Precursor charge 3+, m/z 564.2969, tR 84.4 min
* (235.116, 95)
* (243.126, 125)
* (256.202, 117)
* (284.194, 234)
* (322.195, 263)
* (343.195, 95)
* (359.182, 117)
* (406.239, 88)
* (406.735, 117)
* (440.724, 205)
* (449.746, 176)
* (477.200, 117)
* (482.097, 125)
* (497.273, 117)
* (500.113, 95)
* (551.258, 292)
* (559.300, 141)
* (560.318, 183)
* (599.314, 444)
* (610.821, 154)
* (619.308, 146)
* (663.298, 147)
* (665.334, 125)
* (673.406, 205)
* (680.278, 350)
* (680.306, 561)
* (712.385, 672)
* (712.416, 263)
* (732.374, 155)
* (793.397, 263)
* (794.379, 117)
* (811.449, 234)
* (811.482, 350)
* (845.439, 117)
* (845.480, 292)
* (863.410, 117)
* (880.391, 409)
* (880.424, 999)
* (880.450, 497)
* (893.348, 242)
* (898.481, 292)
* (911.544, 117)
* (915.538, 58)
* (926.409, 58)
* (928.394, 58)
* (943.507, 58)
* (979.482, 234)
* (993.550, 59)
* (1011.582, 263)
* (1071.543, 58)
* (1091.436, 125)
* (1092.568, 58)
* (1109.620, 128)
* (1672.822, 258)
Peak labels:
406.239 b7^2
449.746 b8^2
551.258 y4
599.314 b5
610.821 y10^2
680.306 y5
712.385 b6
732.374 y12^2
793.397 y6
811.482 b7
880.424 y7
979.482 y8
1011.582 b9
1092.568 y9
Call: KVNEQIVSIENDFR
Posterior probability: 99%
PTMs: none | Elemental formula: C73H119N21O25 | Monoisotopic mass: 1689.8686 Da | Precursor error: +0.2 ppm | Matched intensity: 41% | Backbone bonds with an ion: 8 of 13 | Protein's organism: Fasciola hepatica | Measured neutral mass: 1689.869 Da | Order taken from the database: K1-V2, N3-E4, N11-R14

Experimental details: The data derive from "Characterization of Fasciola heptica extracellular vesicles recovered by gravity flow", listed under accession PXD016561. The sample is from Fasciola hepatica. Sample details: material: extracellular vesicles from excretory-secretory products; time: adult stage, 5 h culture; extract: gravity flow dialysis isolation. The protein sample was treated with trypsin for digestion.